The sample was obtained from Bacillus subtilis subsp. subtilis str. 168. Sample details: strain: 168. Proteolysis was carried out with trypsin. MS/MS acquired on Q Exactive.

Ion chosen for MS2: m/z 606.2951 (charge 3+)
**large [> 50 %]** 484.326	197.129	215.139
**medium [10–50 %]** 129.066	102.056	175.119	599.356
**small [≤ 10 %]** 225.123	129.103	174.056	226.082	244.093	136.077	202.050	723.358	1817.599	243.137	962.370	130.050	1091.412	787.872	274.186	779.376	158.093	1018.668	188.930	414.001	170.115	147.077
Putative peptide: EIENEW[Dioxidation]EQKDPLVR, 85%
Theoretical neutral mass: 1815.8639 Da
Cleavages seen: 7 of 13
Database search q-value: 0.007
Measured neutral mass: 1815.863 Da
Order not shown by the fragments: E1-I2, N4-E7, Q8-K9, P11-L12
Ions assigned: 102.056 a1 | 158.093 y1-NH3 | 175.119 y1 | 215.139 a2 | 225.123 b2-H2O | 226.082 int(EN-H2O) | 243.137 b2 | 244.093 int(EN) | 274.186 y2 | 484.326 y4 | 599.356 y5 | 723.358 y11²⁺ | 779.376 y12-NH3²⁺ | 787.872 y12²⁺ | 962.370 b7